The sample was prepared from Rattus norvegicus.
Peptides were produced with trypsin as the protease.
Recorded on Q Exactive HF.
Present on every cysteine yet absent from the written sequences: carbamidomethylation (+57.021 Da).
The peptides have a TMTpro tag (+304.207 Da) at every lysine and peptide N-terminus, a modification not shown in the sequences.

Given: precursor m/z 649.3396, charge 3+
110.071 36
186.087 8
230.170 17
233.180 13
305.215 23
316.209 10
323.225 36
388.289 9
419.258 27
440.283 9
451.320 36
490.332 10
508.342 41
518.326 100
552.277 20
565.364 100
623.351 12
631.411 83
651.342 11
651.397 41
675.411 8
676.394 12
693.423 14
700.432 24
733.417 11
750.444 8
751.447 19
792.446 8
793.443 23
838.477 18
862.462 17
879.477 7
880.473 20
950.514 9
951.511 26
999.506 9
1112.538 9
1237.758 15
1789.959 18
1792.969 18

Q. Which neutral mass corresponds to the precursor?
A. Applying (m/z − 1.00728) × 3 yields 1944.997 Da.

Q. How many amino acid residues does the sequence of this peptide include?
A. 13 amino acid residues.

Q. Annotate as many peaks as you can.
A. {"y1": 451.320, "y2": 508.342, "y3": 565.364, "y4": 693.423, "y5": 750.444, "b1": 419.258, "b2": 518.326, "b3": 631.411, "y4-H2O": 675.411, "y4-NH3": 676.394, "y5-NH3": 733.417, "a2": 490.332, "internal GQ": 186.087, "cleaved tag": 305.215}

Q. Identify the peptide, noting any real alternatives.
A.
  NVLCSACSGQGGK, 99%

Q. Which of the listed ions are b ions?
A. b1, b2 and b3.

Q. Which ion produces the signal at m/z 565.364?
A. m/z 565.364 is y3: the last 3 residues (GGK), charge 1+.

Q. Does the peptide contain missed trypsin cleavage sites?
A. It has none.